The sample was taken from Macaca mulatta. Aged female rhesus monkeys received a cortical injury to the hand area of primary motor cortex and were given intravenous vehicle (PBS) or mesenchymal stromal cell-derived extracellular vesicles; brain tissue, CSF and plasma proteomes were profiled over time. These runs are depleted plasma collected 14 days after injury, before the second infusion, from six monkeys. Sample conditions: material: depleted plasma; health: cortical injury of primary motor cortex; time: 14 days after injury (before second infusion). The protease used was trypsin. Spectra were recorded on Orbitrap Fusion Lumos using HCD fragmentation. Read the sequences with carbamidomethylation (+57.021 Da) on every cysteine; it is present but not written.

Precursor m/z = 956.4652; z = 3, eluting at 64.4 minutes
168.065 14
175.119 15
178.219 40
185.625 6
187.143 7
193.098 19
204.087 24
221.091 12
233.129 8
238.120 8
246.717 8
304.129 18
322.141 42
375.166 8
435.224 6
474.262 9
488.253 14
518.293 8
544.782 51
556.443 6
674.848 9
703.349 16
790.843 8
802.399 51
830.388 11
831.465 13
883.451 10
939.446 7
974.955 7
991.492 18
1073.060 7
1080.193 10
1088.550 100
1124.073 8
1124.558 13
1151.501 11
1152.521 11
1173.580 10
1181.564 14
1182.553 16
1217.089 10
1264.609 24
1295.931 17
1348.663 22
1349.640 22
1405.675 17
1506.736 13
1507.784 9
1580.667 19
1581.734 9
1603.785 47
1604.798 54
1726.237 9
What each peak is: y1+ 175.119; a2+ 193.098; b2+ 221.091; b3-H2O+ 304.129; b3+ 322.141; b4+ 435.224; b5-H2O+ 488.253; y4+ 518.293; y9++ 544.782; y11++ 674.848; y12++ 703.349; y14++ 802.399; y7+ 831.465; b10+ 991.492; y9+ 1088.550; y20++ 1124.073; b11+ 1151.501; y21++ 1181.564; y22++ 1217.089; b12+ 1264.609; y11+ 1348.663; y12+ 1405.675; y13+ 1506.736; y14+ 1603.785; y14+ M+1 1604.798
Top hit: GYTLADNGKACIPTGPYPCGKQTLER [99%]
PTMs: only the fixed ones
Molecular formula: C123H195N35O40S2
Calculated mass: 2866.3742 Da
Bond coverage: 15 of 25
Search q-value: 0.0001
Observed mass: 2866.374 Da